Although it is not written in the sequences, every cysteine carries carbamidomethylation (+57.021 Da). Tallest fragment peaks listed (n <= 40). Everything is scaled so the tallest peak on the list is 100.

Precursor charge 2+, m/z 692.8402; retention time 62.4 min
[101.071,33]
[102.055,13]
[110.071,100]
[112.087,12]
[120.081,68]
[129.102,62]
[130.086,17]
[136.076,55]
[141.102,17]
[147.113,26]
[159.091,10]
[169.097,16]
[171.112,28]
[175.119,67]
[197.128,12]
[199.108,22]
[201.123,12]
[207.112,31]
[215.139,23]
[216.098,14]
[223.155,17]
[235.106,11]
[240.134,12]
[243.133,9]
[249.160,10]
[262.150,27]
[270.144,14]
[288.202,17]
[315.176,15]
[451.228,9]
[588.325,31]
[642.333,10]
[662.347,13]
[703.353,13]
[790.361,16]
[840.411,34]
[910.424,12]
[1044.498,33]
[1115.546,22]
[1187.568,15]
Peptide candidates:
  TPAAGFHDWVQR (99%)
Mods: none
Chemical formula: C63H89N19O17
Calculated mass: 1383.6684 Da
Error: -1.8 ppm
Bonds covered: 7 of 11
Protein: Putative adamts (A disintegrin and metalloprotease) (A0A3Q0KP96)
Position in protein: 389-400
Species: Schistosoma mansoni
Observed mass: 1383.666 Da
Ions assigned:
m/z 101.071: imm(Q)
m/z 110.071: imm(H)
m/z 112.087: imm(R-NH3)
m/z 120.081: imm(F)
m/z 141.102: PA-CO internal
m/z 159.091: imm(W)
m/z 169.097: PA internal
m/z 171.112: a2+
m/z 175.119: y1+
m/z 199.108: b2+
m/z 240.134: PAA internal
m/z 270.144: b3+
m/z 588.325: y4+
m/z 703.353: y5+
m/z 840.411: y6+
m/z 1044.498: y8+
m/z 1115.546: y9+

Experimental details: The sample was taken from Schistosoma mansoni. Experimental condition: material: male posterior third (back end); time: adult, 45 days after mouse infection; sex: male. Protein cleavage by trypsin.